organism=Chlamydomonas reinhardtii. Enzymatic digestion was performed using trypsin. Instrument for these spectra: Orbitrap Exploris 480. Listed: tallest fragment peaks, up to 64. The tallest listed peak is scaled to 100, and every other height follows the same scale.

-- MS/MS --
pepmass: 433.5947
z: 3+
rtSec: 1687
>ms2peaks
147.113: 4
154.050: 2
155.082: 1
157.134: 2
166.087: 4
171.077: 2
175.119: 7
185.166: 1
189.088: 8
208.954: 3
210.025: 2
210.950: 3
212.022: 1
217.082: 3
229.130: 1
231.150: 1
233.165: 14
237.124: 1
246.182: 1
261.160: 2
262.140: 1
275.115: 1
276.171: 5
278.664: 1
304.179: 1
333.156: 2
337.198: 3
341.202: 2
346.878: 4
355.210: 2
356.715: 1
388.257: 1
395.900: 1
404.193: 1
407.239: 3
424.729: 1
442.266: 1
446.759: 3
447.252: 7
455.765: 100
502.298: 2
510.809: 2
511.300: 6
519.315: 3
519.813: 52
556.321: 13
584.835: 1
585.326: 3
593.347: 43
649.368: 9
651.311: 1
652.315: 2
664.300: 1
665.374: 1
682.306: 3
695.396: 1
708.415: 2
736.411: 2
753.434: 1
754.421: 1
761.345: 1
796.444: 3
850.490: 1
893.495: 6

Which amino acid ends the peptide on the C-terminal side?
That is arginine (R).

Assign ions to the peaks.
155.082 (PG internal), 175.119 (y(1)), 229.130 (y(2)-NH3), 233.165 (a(2)), 261.160 (b(2)), 276.171 (FK internal), 278.664 (y(6)^2+), 304.179 (y(9)^3+), 337.198 (PTR-H2O internal), 346.878 (y(10)^3+), 355.210 (PTR internal), 356.715 (y(7)^2+), 395.900 (y(11)^3+), 407.239 (y(8)^2+), 446.759 (y(9)-H2O^2+), 447.252 (y(9)-NH3^2+), 455.765 (y(9)^2+), 510.809 (y(10)-H2O^2+), 511.300 (y(10)-NH3^2+), 519.813 (y(10)^2+), 556.321 (y(6)), 584.835 (y(11)-NH3^2+), 593.347 (y(11)^2+), 695.396 (y(7)-NH3), 796.444 (y(8)-NH3), 893.495 (y(9)-NH3)

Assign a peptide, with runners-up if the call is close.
{"IFKPTRPGGVAR": "99%"}